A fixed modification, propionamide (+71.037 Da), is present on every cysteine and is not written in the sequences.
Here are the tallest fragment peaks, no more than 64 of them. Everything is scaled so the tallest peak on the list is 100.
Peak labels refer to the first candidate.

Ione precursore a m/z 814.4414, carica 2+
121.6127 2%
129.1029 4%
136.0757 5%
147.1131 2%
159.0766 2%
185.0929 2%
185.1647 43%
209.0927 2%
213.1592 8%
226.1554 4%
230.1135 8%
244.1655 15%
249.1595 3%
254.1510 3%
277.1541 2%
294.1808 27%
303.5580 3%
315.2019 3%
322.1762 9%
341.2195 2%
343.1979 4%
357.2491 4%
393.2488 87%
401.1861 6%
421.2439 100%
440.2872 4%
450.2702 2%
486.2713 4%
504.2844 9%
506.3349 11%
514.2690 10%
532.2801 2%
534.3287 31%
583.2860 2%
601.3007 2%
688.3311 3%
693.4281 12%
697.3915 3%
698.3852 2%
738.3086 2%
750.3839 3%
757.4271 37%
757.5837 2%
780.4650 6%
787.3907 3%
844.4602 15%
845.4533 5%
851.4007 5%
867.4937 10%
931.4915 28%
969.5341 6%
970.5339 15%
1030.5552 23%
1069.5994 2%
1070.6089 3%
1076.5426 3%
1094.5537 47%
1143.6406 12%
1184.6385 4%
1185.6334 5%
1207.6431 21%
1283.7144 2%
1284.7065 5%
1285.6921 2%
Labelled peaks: 129.1029 -> y1-H2O | 136.0757 -> immonium Y | 147.1131 -> y1 | 185.0929 -> internal SP | 185.1647 -> internal LV-CO | 209.0927 -> b2 | 213.1592 -> internal LV | 226.1554 -> y2-H2O | 244.1655 -> y2 | 249.1595 -> internal IY-CO | 254.1510 -> internal PGV | 277.1541 -> internal IY | 294.1808 -> a3 | 322.1762 -> b3 | 357.2491 -> y3 | 393.2488 -> a4 | 401.1861 -> internal PGVM[Oxidation] | 421.2439 -> b4 | 440.2872 -> y4-CH4SO | 486.2713 -> y4-H2O | 504.2844 -> y4 | 506.3349 -> a5 | 514.2690 -> internal PGVM[Oxidation]L | 534.3287 -> b5 | 693.4281 -> y7-CH4SO | 697.3915 -> b6 | 757.4271 -> y7 | 780.4650 -> y8-CH4SO | 844.4602 -> y8 | 867.4937 -> y9-CH4SO | 931.4915 -> y9 | 1030.5552 -> y10-CH4SO | 1076.5426 -> y10-H2O | 1094.5537 -> y10 | 1143.6406 -> y11-CH4SO | 1207.6431 -> y11
First choice: [Gln->pyro-Glu]-QPLVIYSSPGVM[Oxidation]LPK (almost certain)
PTMs: cyclisation to pyroglutamate on the N-terminus and oxidation on M12 | Monoisotopic mass: 1626.8691 Da | Share of listed intensity explained: 86% | Cleavages seen: 11 of 14 | Source protein: Carnitine O-acetyltransferase (CRAT, Q08DN5) | Residues: 112-126 | Taxon: Bos taurus | Neutral mass: 1626.868 Da | Stretches of unproven order: Q1-P2, P9-V11

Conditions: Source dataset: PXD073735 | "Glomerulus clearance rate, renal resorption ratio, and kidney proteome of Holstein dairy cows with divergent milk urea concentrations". In terms of species, the sample is from Bos taurus. Enzyme: trypsin. Instrument for these spectra: Q Exactive HF.